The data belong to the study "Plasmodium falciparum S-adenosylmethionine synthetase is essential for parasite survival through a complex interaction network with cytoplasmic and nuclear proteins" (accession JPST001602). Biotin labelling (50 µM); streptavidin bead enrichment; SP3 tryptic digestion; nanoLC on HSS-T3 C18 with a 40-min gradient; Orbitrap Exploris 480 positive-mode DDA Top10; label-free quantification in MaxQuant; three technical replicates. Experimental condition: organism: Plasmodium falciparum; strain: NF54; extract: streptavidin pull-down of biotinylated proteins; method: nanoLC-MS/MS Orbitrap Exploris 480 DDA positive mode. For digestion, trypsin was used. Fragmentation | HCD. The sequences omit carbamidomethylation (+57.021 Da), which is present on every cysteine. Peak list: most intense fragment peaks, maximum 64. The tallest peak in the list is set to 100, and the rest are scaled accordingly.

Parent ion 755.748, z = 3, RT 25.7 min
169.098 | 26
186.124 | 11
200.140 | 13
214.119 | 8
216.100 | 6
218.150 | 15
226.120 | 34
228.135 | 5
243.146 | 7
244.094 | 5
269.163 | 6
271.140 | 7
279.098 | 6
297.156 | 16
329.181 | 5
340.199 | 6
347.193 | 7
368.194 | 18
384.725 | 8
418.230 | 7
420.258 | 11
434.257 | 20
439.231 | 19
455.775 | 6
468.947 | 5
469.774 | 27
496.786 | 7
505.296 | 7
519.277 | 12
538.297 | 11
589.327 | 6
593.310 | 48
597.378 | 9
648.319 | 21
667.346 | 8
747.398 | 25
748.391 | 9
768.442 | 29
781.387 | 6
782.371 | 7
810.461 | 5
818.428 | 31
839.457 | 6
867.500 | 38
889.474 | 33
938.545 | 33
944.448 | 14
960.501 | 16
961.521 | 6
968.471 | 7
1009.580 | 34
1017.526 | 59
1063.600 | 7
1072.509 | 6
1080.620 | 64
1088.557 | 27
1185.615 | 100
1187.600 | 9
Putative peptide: KLQNIGGGVAAAPAGAAAVETAEAK 99%
Mods: none
Formula: C97H165N29O33
Calculated monoisotopic mass: 2264.2125 Da
Intensity explained: 83%
Bond coverage: 17 of 24
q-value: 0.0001
Neutral mass: 2264.222 Da
Stretches of unproven order: K1-I5, A24-K25
Matched peaks: 169.098 is int AP | 200.140 is y_2-H2O | 214.119 is int GGV | 218.150 is y_2 | 226.120 is int PAG | 228.135 is int NI | 271.140 is int GGGV | 297.156 is int APAG | 329.181 is y_3-H2O | 347.193 is y_3 | 368.194 is int PAGAA | 384.725 is b_8(2+) | 418.230 is y_4 | 434.257 is b_9(2+) | 439.231 is int PAGAAA | 469.774 is b_10(2+) | 496.786 is b_11-NH3(2+) | 505.296 is b_11(2+) | 519.277 is y_5 | 593.310 is y_13(2+) | 597.378 is b_5 | 648.319 is y_6 | 747.398 is y_7 | 768.442 is b_8 | 818.428 is y_8 | 867.500 is b_9 | 889.474 is y_9 | 938.545 is b_10 | 960.501 is y_10 | 1009.580 is b_11 | 1017.526 is y_11 | 1063.600 is b_12-NH3 | 1080.620 is b_12 | 1088.557 is y_12 | 1185.615 is y_13